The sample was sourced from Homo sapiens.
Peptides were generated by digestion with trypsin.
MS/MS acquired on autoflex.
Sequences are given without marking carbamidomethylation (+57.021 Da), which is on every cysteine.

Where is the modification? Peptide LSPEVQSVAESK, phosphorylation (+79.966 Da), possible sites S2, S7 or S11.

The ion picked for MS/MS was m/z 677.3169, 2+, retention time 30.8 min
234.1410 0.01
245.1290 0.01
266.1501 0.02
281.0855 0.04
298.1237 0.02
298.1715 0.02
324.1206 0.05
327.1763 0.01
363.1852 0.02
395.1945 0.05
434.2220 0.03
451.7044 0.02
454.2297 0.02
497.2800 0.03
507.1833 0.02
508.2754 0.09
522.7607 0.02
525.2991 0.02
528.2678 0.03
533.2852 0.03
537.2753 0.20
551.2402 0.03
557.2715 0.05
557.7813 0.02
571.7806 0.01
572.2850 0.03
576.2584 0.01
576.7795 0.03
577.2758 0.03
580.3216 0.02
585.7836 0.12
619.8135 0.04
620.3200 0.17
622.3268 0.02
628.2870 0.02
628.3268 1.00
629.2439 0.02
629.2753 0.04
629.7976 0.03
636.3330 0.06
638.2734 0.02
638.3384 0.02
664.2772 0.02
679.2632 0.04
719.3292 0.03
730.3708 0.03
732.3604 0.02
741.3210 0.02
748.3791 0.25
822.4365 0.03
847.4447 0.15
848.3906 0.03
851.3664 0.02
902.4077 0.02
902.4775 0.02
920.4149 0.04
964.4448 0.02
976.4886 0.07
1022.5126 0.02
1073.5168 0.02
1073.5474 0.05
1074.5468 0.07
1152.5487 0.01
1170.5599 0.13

The modification must be on S2, not on S7, to fit y10++ at 537.2753, y6 at 620.3200 and y7 at 748.3791. y10++ at 537.2753, y6 at 620.3200 and y7 at 748.3791 can be explained by S2 but not by S11. The modification is assigned to S2: LS(ph)PEVQSVAESK.

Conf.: 99%
Identified fragments: y2 = 234.1410, b2 = 281.0855, y3 = 363.1852, y4 = 434.2220, internal PEVQ = 454.2297, b4 = 507.1833, b5-H3PO4 = 508.2754, y10-H2O++ = 528.2678, y5 = 533.2852, y10++ = 537.2753, y11-H3PO4++ = 571.7806, y6 = 620.3200, p-H3PO4++ = 628.3268, b6-H3PO4 = 636.3330, y7-H2O = 730.3708, y7 = 748.3791, b8-H3PO4 = 822.4365, y8 = 847.4447, b8-H2O = 902.4077, b8 = 920.4149, y9 = 976.4886, b10-H3PO4 = 1022.5126, y10 = 1073.5474